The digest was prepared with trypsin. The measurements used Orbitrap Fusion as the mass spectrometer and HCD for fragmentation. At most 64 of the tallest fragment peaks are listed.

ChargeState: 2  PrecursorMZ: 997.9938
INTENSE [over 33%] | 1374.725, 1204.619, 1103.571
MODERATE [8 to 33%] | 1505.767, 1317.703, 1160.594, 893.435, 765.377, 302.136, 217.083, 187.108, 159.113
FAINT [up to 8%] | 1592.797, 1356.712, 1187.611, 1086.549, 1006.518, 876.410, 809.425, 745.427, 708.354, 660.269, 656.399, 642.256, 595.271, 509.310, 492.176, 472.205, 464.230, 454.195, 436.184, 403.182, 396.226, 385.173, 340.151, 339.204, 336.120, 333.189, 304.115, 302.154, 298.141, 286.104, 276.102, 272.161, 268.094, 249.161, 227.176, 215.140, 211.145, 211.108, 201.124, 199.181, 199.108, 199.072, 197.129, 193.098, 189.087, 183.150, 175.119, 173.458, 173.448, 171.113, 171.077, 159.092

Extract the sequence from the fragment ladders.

The precursor's neutral mass is 1993.973 Da, given m/z 997.9938 and charge 2+.

Beginning at water plus a proton (19.018), read the y ions from the C-terminus:
y1 175.119: +156.101 = R
y3 333.189: +158.070 = a gap (could be A + S, or G + T, in either order)
y4 464.230: +131.041 = M
y5 595.271: +131.041 = M
y6 708.354: +113.083 = L/I
y7 765.377: +57.023 = G
y8 893.435: +128.058 = Q
y9 1006.518: +113.083 = L/I
y10 1103.571: +97.053 = P
y11 1204.619: +101.048 = T
y12 1317.703: +113.084 = L/I
y13 1374.725: +57.022 = G
y14 1505.767: +131.042 = M
y15 1592.797: +87.030 = S
Delta (MH+ - last y): 402.18 = an unassigned stretch

With a proton (1.007) as the starting point, the b ladder from the N-terminus reads:
b2 187.108: +186.101 = a gap (could be S + V, in either order)
b3 302.136: +115.028 = D
b4 403.182: +101.046 = T

Partial sequence: <186.101>DTSMGLTPLQGLMM<158.070>R. Leu and Ile weigh the same, so both are written L.

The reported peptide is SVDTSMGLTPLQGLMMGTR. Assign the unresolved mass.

186.101 = SV (calculated 186.100)
158.070 = GT (calculated 158.069)
The whole peptide comes to 1993.964 Da, against 1993.973 measured.

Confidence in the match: very strong
Peaks accounted for:
- 159.113: a2+
- 171.077: internal-TS-H2O
- 171.113: internal-GL
- 175.119: y1+
- 183.150: internal-PL-CO
- 187.108: b2+
- 189.087: internal-TS
- 197.129: internal-LT-H2O
- 199.072: internal-DT-H2O
- 199.108: internal-TP
- 211.145: internal-PL
- 215.140: internal-LT
- 217.083: internal-DT
- 272.161: internal-GLT
- 276.102: internal-SMG
- 286.104: internal-DTS-H2O
- 302.136: b3+
- 302.154: internal-MGL
- 304.115: internal-DTS
- 333.189: y3+
- 339.204: internal-PLQ
- 385.173: b4-H2O+
- 396.226: internal-PLQG
- 403.182: b4+
- 464.230: y4+
- 472.205: b5-H2O+
- 509.310: internal-PLQGL
- 595.271: y5+
- 660.269: b7-H2O+
- 708.354: y6+
- 765.377: y7+
- 876.410: y8-NH3+
- 893.435: y8+
- 1006.518: y9+
- 1086.549: y10-NH3+
- 1103.571: y10+
- 1204.619: y11+
- 1317.703: y12+
- 1356.712: y13-H2O+
- 1374.725: y13+
- 1505.767: y14+
- 1592.797: y15+